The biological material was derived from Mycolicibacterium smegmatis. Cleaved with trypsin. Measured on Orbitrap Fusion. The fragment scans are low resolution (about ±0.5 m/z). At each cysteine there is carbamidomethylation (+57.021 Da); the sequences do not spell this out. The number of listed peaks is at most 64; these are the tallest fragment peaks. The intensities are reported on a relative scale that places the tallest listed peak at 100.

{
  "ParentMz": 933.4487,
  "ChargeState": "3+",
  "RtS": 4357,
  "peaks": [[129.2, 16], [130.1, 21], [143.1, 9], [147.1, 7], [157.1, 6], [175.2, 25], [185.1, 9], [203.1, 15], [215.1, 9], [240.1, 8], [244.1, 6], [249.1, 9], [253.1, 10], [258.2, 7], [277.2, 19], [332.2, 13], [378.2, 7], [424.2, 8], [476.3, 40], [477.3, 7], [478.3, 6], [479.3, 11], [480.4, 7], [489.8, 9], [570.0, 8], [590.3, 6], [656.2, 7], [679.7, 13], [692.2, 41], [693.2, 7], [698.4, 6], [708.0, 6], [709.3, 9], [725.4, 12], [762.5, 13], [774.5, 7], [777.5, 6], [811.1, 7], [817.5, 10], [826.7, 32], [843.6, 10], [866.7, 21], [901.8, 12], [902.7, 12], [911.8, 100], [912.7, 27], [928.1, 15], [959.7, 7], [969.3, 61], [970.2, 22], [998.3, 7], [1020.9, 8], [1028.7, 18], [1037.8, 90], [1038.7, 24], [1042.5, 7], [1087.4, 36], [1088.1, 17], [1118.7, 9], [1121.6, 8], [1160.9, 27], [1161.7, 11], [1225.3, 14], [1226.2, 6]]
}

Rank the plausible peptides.
TTFEFVHDGLGAQSGIGGGGRYDGLMR (0.99)

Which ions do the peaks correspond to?
y1 = 175.2 | y4 = 476.3 | y11^2 = 570.0 | y14^2 = 698.4 | y15^2 = 762.5 | y17^2 = 826.7 | y19^2 = 911.8 | y20^2 = 969.3 | y21^2 = 1037.8 | y21^3 = 692.2 | y22^2 = 1087.4 | y23^2 = 1160.9 | y24^2 = 1225.3 | b2 = 203.1 | b4 = 479.3 | b6 = 725.4 | b15^2 = 774.5 | y1-H2O = 157.1 | y21-H2O^2 = 1028.7 | b2-H2O = 185.1 | b3-H2O = 332.2 | y24^3 or y17-H2O^2 = 817.5 | y4 isotope = 477.3